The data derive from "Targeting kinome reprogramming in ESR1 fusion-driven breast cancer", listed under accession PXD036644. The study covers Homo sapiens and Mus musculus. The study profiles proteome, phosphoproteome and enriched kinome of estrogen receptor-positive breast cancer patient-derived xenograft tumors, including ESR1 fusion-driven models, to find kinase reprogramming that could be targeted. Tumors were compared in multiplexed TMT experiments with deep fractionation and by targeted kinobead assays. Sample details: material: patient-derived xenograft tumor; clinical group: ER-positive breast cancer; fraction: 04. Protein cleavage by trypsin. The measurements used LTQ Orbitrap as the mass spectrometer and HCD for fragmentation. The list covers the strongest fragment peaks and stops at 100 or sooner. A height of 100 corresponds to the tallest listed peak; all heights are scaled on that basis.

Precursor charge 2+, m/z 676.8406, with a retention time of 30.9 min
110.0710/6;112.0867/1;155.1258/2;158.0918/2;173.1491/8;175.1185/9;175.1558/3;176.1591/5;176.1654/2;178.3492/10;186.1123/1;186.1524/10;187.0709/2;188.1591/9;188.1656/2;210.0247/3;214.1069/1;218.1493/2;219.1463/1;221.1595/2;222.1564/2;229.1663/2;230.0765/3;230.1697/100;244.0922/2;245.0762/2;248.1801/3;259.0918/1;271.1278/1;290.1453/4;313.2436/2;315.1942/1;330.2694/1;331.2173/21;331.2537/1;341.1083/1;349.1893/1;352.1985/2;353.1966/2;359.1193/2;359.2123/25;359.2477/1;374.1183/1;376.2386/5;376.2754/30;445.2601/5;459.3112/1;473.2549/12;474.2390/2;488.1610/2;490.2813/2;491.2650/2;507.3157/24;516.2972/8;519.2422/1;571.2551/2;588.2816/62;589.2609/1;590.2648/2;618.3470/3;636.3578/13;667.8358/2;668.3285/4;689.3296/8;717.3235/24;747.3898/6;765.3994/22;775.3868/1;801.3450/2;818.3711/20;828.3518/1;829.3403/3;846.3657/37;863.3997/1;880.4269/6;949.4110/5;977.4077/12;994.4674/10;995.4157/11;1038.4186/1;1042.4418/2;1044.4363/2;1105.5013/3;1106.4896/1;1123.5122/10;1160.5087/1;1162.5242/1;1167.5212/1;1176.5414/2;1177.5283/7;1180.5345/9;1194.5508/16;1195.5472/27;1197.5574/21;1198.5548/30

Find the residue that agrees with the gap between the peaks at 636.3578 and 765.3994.
The gap is 129.0416, which matches glutamate (E), residue mass 129.0426.

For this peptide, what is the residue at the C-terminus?
It is lysine (K).

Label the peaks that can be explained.
376.2754 (y1); 507.3157 (y2); 636.3578 (y3); 765.3994 (y4); 880.4269 (y5); 994.4674 (y6); 359.2123 (b1); 473.2549 (b2); 588.2816 (b3); 717.3235 (b4); 846.3657 (b5); 977.4077 (b6); 359.2477 (y1-NH3); 618.3470 (y3-H2O); 747.3898 (y4-H2O); 863.3997 (y5-NH3); 571.2551 (b3-NH3); 828.3518 (b5-H2O); 829.3403 (b5-NH3); 331.2173 (a1); 445.2601 (a2); 689.3296 (a4); 818.3711 (a5); 949.4110 (a6); 667.8358 (prec-H2O++); 668.3285 (prec-NH3++); 230.0765 (internal ND); 245.0762 (internal DE); 259.0918 (internal EE); 341.1083 (internal NDE-H2O); 359.1193 (internal NDE); 374.1183 (internal DEE); 488.1610 (internal NDEE); 230.1697 (cleaved tag)

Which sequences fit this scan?
(+229.16)-ENDEEMK(+229.16), firm, 99%